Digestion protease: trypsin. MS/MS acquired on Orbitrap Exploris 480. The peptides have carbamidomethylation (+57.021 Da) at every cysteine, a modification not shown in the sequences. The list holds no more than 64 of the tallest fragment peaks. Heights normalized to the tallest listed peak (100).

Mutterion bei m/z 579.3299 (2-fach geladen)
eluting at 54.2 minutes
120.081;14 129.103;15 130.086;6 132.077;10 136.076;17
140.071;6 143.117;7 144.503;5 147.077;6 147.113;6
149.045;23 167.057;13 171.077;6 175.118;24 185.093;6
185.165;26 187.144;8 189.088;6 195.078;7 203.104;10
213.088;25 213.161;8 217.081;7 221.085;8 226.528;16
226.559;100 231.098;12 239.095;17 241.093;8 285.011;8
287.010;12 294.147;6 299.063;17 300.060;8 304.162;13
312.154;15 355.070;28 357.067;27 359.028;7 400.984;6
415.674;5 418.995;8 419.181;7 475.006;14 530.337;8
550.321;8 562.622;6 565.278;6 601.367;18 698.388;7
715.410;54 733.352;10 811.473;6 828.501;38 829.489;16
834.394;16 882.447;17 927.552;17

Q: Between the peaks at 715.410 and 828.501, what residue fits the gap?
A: gap=113.091; residue=leucine or isoleucine (L/I); residue mass=113.084

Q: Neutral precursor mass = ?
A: 1156.645 Da, obtained as 2 × (m/z − 1.00728).

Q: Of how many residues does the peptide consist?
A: It contains 10 residues.

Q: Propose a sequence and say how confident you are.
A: ETVINAELIR (prob. 99%)

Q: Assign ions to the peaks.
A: 175.118 -> y1, 203.104 -> a2, 213.088 -> b2-H2O, 231.098 -> b2, 312.154 -> b3-H2O, 530.337 -> y4, 601.367 -> y5, 698.388 -> y6-NH3, 715.410 -> y6, 811.473 -> y7-NH3, 828.501 -> y7, 927.552 -> y8